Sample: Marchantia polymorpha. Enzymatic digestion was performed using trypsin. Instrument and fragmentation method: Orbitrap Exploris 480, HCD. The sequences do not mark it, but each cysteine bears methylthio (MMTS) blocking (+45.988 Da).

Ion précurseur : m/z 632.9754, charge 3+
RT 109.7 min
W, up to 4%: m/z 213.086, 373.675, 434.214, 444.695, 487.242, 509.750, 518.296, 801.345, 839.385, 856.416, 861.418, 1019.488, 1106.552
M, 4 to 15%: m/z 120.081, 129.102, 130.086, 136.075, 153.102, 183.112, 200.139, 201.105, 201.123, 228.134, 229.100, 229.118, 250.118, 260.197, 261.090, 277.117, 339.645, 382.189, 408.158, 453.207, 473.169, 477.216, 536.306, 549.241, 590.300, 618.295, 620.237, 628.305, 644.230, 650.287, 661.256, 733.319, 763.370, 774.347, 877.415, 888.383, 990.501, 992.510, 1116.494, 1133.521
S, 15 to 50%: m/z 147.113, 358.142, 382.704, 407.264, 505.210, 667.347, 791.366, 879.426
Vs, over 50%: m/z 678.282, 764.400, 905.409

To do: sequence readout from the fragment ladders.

For the precursor at m/z 632.9754 in charge state 3+, the neutral mass is 1895.904 Da.

y series from the C-terminal end, starting value H2O + H+ (19.018):
y1 147.113: +128.095 = K
y2 260.197: +113.084 = L/I
y3 407.264: +147.067 = F
y4 536.306: +129.042 = E
y5 667.347: +131.041 = M
y6 764.400: +97.053 = P
y7 879.426: +115.026 = D
y8 992.510: +113.084 = L/I
y9 1106.552: +114.042 = N
The whole peptide (MH+) lies 790.36 above the last y ion, matching a gap of unknown composition

b ladder (N-terminus first), start = proton (1.007):
b 434.214: +433.207 = a gap of unknown composition
b 549.241: +115.027 = D
b 678.282: +129.041 = E
b 791.366: +113.084 = L/I
b 905.409: +114.043 = N
b 1133.521: +228.112 = a gap that may be D + L/I, or E + V, or M + P (this step gives no order)

Combined: [433.207 Da]DELNLDPMEFLK. These steps give only the mass of each gap. Any L could be I.

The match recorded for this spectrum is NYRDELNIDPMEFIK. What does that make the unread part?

Gap 433.207 -> NYR (433.207)
Whole peptide: calculated 1895.909 Da, measured 1895.904.

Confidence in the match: almost certain
Fragment annotation:
120.081: imm. F
129.102: y1-H2O
130.086: y1-NH3
136.075: imm. Y
147.113: y1
200.139: internal-LN-CO
201.105: internal-PM-CO
201.123: internal-ID-CO
213.086: internal-DP
228.134: internal-LN
229.100: internal-PM
229.118: internal-ID
250.118: a2
260.197: y2
261.090: b2-NH3
277.117: internal-EF
339.645: b5++
358.142: internal-PME
382.704: y6++
407.264: y3
408.158: internal-MEF
434.214: b3
444.695: b7-NH3++
453.207: b7++
473.169: internal-DPME
505.210: internal-PMEF
509.750: b8++
518.296: y4-H2O
536.306: y4
549.241: b4
618.295: internal-PMEFI
650.287: a5
661.256: b5-NH3
667.347: y5
678.282: b5
763.370: a6
764.400: y6
774.347: b6-NH3
791.366: b6
861.418: y7-H2O
877.415: a7
879.426: y7
888.383: b7-NH3
905.409: b7
992.510: y8
1106.552: y9
1116.494: b9-NH3
1133.521: b9